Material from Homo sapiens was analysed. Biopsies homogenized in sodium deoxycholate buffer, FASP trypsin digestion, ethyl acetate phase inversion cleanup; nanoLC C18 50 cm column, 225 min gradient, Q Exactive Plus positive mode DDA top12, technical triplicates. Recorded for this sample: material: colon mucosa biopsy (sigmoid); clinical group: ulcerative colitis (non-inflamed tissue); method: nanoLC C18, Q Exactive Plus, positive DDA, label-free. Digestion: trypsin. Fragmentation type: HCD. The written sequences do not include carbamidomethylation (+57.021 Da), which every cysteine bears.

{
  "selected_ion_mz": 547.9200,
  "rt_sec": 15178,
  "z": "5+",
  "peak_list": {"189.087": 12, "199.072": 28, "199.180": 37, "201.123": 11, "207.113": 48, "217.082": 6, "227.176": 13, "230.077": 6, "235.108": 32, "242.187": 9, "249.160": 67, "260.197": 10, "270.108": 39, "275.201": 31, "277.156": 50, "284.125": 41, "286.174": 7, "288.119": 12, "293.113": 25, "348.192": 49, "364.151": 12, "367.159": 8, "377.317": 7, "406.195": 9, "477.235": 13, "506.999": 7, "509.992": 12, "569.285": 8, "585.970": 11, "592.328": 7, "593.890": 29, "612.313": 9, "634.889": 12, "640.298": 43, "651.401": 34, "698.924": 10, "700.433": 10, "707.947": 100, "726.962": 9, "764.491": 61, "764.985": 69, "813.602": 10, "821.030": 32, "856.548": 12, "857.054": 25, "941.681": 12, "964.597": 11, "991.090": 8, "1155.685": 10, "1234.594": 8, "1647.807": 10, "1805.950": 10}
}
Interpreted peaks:
y(2): 260.20
y(7): 813.60
y(8): 941.68
y(10) 2+: 593.89
y(11) 2+: 651.40
y(12) 2+: 707.95
y(13) 2+: 764.49
y(13) 3+: 509.99
y(14) 2+: 821.03
y(15) 2+: 856.55
y(17) 2+: 964.60
b(2): 277.16
b(3): 348.19
b(5): 640.30
y(2)-H2O: 242.19
y(18)-H2O 2+: 991.09
a(2): 249.16
int DT-CO: 189.09
int DT-H2O: 199.07
int LL-CO: 199.18
int YA-CO: 207.11
int DT: 217.08
int LL: 227.18
int DN: 230.08
int YA: 235.11
int ADT-H2O: 270.11
int PAD: 284.13
int TAL: 286.17
int ADT: 288.12
int YE: 293.11
int AYE: 364.15
Hits:
- LYAYEPADTALLLDNMKKALKLLK (confidence 90%)
Molecular formula: C127H211N29O35S | From protein: Anterior gradient protein 2 homolog (AGR2, O95994) | Position in protein: 149-172 | Organism: Homo sapiens | Precursor neutral mass: 2734.564 Da